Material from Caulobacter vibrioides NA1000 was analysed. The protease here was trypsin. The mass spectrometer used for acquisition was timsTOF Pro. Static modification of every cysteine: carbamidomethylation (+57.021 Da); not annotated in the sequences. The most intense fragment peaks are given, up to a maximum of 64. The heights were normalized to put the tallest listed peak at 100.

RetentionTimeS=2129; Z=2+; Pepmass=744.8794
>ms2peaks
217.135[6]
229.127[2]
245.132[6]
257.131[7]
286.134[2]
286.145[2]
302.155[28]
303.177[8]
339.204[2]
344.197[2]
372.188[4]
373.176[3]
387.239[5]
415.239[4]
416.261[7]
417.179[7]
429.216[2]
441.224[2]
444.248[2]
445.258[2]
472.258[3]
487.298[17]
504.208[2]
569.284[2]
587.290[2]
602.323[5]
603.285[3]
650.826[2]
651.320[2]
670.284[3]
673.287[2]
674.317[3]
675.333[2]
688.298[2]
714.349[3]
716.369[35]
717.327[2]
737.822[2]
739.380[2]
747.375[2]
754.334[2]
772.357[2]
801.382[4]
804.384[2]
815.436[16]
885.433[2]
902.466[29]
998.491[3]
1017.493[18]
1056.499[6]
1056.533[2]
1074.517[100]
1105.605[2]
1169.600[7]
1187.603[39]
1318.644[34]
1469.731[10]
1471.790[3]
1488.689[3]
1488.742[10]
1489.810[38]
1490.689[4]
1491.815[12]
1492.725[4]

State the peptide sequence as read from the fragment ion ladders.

Charge 2+ and m/z 744.8794 put the neutral mass of the precursor at 1487.744 Da.

Series: y; read from: C-terminus; start: water plus a proton (19.018):
y ion 303.177: +284.159 = a gap that may be Q + R (this step gives no order)
y ion 416.261: +113.084 = L/I
y ion 487.298: +71.037 = A
y ion 602.323: +115.025 = D
y ion 716.369: +114.046 = N
y ion 815.436: +99.067 = V
y ion 902.466: +87.030 = S
y ion 1017.493: +115.027 = D
y ion 1074.517: +57.024 = G
y ion 1187.603: +113.086 = L/I
y ion 1318.644: +131.041 = M
MH+ exceeds the last y ion by 170.11, corresponding to a gap that may be A + V, or G + L/I (this step gives no order)

Start at 1.007 (a proton) and follow the b series from the N-terminus:
b ion 302.155: +301.148 = residues not identified by this step
b ion 415.239: +113.084 = L/I
b ion 472.258: +57.019 = G
b ion 587.290: +115.032 = D
b ion 674.317: +87.027 = S

Partial sequence: (170.11 Da)MLGDSVNDAL(284.159 Da). Each L may be isoleucine.

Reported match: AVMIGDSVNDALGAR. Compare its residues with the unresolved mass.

AV accounts for the 170.11 gap (calc. 170.106).
GAR accounts for the 284.159 gap (calc. 284.160).
Total: 1487.740 Da calculated, 1487.744 Da from the precursor.

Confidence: secure
Peak assignments:
217.135 MI-CO internal
229.127 y2-NH3
245.132 MI internal
302.155 b3
303.177 y3
387.239 a4
415.239 b4
416.261 y4
417.179 MIGD internal
472.258 b5
487.298 y5
587.290 b6
602.323 y6
650.826 y13-H2O 2+
674.317 b7
716.369 y7
815.436 y8
885.433 y9-NH3
902.466 y9
1017.493 y10
1056.499 y11-H2O
1074.517 y11
1169.600 y12-H2O
1187.603 y12
1318.644 y13
1488.742 parent